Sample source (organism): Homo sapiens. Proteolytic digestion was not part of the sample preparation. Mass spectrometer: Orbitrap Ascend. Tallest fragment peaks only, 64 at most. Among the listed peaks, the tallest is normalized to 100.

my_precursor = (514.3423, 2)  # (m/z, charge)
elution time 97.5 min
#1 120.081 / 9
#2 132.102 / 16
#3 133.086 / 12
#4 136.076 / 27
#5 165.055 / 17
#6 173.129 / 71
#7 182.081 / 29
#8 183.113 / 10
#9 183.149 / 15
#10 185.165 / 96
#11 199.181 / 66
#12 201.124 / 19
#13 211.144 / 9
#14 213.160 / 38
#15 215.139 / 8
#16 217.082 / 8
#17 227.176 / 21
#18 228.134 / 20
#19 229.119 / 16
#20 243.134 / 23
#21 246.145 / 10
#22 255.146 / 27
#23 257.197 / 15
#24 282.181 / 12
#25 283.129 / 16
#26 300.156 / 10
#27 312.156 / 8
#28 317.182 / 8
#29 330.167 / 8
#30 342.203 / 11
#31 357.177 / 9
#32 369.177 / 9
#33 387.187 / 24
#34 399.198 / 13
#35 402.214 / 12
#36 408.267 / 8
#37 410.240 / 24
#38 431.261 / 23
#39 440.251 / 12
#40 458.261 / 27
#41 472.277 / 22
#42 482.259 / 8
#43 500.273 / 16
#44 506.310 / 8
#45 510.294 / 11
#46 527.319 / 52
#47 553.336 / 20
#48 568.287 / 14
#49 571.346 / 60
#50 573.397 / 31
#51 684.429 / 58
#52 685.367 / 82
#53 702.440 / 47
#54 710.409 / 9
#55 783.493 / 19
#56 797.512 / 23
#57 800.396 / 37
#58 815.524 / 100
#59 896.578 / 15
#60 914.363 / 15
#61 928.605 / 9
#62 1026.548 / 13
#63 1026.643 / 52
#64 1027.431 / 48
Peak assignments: y1 (132.102); a2 (185.165); b2 (213.160); int. LES-18 (312.156); int. LES (330.167); y7^2 (408.267); int. LESK (458.261); y5 (573.397); y6-18 (684.429); y6 (702.440); b7 (783.493); y7-18 (797.512); y7 (815.524); b8 (896.578); y8 (928.605)
Leading candidate: VLLESKILL
Estimated confidence: 99%
Modified residues: none; Monoisotopic mass: 1026.6689 Da; Mass error: +1.1 ppm; Bonds covered: 6 of 8; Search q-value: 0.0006; Protein match: DENN domain-containing protein 4C (DENND4C, Q5VZ89); Residues: 412-420
Probable second peptide in the scan: LLDPSVFHV/2 at m/z 513.79, with b2 (227.176); y2 (255.146); b3 (342.203); y3 (402.214); y6 (685.367); y7 (800.396)